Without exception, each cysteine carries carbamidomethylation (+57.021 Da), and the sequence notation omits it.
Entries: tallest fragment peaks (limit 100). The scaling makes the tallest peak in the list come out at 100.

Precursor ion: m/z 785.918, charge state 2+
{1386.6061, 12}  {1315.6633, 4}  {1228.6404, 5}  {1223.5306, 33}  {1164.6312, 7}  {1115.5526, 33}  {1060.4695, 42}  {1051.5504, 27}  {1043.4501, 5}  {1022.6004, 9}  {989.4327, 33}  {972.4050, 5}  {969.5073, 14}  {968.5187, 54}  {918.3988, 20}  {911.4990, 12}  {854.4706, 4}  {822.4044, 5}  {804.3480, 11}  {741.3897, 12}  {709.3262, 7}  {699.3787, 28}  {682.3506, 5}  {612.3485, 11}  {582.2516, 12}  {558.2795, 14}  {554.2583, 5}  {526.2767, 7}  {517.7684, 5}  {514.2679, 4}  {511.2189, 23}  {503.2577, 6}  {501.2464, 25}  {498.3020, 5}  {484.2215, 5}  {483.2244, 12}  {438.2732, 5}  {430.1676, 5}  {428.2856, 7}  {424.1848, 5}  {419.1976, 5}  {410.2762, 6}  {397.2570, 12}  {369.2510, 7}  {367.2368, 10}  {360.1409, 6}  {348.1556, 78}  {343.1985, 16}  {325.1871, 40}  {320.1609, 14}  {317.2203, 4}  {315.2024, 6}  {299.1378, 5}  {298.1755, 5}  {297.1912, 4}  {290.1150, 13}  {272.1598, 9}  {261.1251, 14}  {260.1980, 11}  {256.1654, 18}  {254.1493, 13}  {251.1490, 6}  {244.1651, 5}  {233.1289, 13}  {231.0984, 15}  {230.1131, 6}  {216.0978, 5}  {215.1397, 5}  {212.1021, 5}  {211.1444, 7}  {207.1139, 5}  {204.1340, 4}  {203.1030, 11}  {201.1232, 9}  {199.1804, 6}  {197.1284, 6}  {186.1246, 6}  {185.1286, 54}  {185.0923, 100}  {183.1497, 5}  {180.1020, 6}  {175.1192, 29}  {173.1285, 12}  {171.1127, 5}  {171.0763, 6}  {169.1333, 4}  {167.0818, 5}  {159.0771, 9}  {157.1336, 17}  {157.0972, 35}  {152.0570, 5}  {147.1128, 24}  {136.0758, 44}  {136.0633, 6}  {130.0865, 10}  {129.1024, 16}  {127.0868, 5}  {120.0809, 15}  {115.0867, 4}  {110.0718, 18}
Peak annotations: H immonium at 110.0718; y1-H2O at 129.1024; y1-NH3 at 130.0865; y1 at 147.1128; a2 at 157.1336; b2 at 185.1286; int AAS-H2O at 212.1021; int AAS at 230.1131; int ASI-H2O at 254.1493; b3 at 256.1654; y2 at 260.1980; int ASI at 272.1598; a4 at 315.2024; b4-H2O at 325.1871; b4 at 343.1985; y3 at 397.2570; int ASIM[+15.9949] at 419.1976; b5-H2O at 438.2732; y4 at 498.3020; y10-CH4SO²⁺ at 526.2767; y10²⁺ at 558.2795; y5 at 612.3485; y6 at 741.3897; y7 at 854.4706; y8 at 911.4990; y9 at 968.5187; y10-CH4SO at 1051.5504; y10 at 1115.5526; y11-CH4SO at 1164.6312; y11 at 1228.6404; y12 at 1315.6633
Possible peptides:
  LAASIM[+15.9949]GGLENTHIK (confident, 99%)
Matched intensity: 35%
Taxon: Caenorhabditis elegans
Order not shown by the fragments: L1-A2

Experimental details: The study covers Caenorhabditis elegans and Homo sapiens. Digestion enzyme: trypsin. Which instrument and fragmentation? Q Exactive HF and HCD.